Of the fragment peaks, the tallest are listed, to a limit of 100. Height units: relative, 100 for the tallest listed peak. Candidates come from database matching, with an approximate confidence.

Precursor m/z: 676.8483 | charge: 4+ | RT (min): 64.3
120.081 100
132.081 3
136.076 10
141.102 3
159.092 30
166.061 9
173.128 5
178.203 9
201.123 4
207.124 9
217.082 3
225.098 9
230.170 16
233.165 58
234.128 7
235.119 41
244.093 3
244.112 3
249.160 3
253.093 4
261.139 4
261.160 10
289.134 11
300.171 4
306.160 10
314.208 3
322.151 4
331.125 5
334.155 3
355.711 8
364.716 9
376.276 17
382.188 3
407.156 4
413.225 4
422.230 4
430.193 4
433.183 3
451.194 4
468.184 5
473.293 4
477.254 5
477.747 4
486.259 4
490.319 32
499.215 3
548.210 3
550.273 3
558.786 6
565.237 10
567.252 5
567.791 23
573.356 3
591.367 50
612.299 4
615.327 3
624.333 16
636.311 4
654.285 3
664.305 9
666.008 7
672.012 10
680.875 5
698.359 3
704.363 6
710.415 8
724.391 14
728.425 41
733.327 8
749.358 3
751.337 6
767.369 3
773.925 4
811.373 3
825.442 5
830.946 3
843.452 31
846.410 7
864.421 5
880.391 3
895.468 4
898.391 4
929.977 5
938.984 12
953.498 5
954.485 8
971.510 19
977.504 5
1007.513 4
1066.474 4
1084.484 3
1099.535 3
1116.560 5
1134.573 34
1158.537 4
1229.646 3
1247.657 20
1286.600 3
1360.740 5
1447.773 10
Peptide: FLWFPHSENVSIIYQDHTNK[TMT6plex]
Probability: 99%
Theoretical neutral mass: 2703.3648 Da
Backbone bonds with an ion: 17 of 19
Protein match: L-gulonolactone oxidase (Gulo, P58710)
Position in protein: 218-237
Species: Mus musculus
Precursor neutral mass: 2703.364 Da
Annotated peaks: 376.276 y1; 490.319 y2; 591.367 y3; 728.425 y4; 364.716 y4^2+; 843.452 y5; 422.230 y5^2+; 971.510 y6; 486.259 y6^2+; 1134.573 y7; 567.791 y7^2+; 1247.657 y8; 624.333 y8^2+; 1360.740 y9; 680.875 y9^2+; 1447.773 y10; 724.391 y10^2+; 773.925 y11^2+; 830.946 y12^2+; 895.468 y13^2+; 938.984 y14^2+; 1007.513 y15^2+; 672.012 y15^3+; 704.363 y16^3+; 261.160 b2; 1158.537 b9; 473.293 y2-17; 573.356 y3-18; 710.415 y4-18; 355.711 y4-18^2+; 825.442 y5-18; 413.225 y5-18^2+; 953.498 y6-18; 954.485 y6-17; 477.254 y6-18^2+; 477.747 y6-17^2+; 1116.560 y7-18; 558.786 y7-18^2+; 1229.646 y8-18; 615.327 y8-18^2+; 929.977 y14-18^2+; 664.305 b11-17^2+; 233.165 a2; 173.128 internal SI-28; 201.123 internal SI; 207.124 internal PH-28; 217.082 internal SE; 225.098 internal HS; 235.119 internal PH; 244.093 internal EN; 253.093 internal DH; 300.171 internal LW; 306.160 internal WF-28; 314.208 internal SII; 322.151 internal PHS; 331.125 internal SEN; 334.155 internal WF; 382.188 internal FPH; 407.156 internal YQD; 430.193 internal SENV; 451.194 internal PHSE; 468.184 internal HSEN; 565.237 internal PHSEN; 120.081 imm. F; 136.076 imm. Y; 159.092 imm. W; 230.170 intact tag

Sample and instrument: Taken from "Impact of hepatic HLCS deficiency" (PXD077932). Species: Mus musculus. Experimental condition: run type: fraction series; material: liver; genotype: Hlcs floxed; time: 24 h fasted; tmt mix: eGFP-injected control and iCre-injected Hlcs liver knockout; fraction: 10. The digestion used trypsin. Precursors were fragmented using HCD; instrument: Orbitrap Fusion Lumos.